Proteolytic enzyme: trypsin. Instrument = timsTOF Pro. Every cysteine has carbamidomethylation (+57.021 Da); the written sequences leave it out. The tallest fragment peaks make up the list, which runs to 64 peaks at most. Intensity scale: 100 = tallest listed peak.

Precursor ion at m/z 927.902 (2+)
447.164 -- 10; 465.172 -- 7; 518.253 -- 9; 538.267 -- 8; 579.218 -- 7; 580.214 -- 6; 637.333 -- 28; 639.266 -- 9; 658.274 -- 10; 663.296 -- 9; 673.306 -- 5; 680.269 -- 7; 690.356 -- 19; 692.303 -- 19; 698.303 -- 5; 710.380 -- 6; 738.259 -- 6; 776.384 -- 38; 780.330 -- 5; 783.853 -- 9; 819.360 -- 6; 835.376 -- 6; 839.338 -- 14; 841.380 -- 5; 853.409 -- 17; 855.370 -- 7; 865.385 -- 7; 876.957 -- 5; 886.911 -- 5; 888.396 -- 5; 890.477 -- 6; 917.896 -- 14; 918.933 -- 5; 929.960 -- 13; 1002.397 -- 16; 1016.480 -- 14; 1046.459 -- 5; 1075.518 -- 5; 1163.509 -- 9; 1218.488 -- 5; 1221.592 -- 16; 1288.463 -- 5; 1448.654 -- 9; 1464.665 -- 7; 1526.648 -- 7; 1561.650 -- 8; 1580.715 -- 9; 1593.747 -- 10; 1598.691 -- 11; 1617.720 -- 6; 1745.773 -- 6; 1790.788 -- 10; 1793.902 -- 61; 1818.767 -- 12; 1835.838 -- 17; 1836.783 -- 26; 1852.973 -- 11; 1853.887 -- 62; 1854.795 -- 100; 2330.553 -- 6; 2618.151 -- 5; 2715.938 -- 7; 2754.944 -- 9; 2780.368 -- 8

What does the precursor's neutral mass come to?
1853.789 Da, from (m/z − 1.00728) × 2.

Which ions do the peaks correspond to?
{"y4": 465.17, "y5 +N": 579.22, "y6 +L": 692.30, "y7 +M(ox)": 839.34, "y8 +Y": 1002.40, "y10 +SE": 1218.49, "b4": 538.27, "b5 +V": 637.33, "b7 +SE": 853.41, "b8 +Y": 1016.48, "b9 +M(ox)": 1163.51, "y4-H2O": 447.16, "prec": 1854.80}

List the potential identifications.
FKDFVSEYM(ox)LNGCTQ - 99%

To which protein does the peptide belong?
Complement 4B (Chido blood group) (LOC110506677, A0A8K9V0M4, Oncorhynchus mykiss), residues 1710 to 1724 (not unique: other genes encoding it, 7).

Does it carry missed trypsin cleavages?
1: after K2.